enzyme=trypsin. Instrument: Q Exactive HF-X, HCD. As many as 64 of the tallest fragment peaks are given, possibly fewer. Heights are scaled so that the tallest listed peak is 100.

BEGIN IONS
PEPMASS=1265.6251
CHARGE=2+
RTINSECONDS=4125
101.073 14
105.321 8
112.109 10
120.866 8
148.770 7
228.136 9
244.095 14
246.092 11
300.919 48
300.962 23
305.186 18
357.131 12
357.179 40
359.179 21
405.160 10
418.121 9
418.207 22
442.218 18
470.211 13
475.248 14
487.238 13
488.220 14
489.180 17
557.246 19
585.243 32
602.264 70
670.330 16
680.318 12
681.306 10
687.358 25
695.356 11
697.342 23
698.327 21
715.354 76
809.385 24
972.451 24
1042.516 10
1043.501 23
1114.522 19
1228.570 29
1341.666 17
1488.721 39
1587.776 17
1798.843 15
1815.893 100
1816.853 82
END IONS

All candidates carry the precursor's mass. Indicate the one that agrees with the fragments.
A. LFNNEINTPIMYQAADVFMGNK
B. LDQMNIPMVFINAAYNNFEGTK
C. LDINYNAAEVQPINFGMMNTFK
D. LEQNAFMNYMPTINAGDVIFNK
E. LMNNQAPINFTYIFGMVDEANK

Result: B, LDQMNIPMVFINAAYNNFEGTK. Matched b and y fragment ions: 2 for A, 14 for B, 0 for C, 0 for D and 1 for E.

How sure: almost certain, 99%
Fragment matches: y3 at 305.19, y7 at 809.39, y8 at 972.45, y9 at 1043.50, y10 at 1114.52, y11 at 1228.57, y12 at 1341.67, y13 at 1488.72, y14 at 1587.78, y16 at 1815.89, b3 at 357.18, b4 at 488.22, b5 at 602.26, b6 at 715.35, b9 at 1042.52, y16-NH3 at 1798.84, b4-H2O at 470.21, b5-NH3 at 585.24, b6-H2O at 697.34, b6-NH3 at 698.33, a6 at 687.36, int. NI at 228.14, int. DQ at 244.10, int. MN at 246.09, int. MNI at 359.18, int. QMNI at 487.24, int. DQMN at 489.18, imm Q at 101.07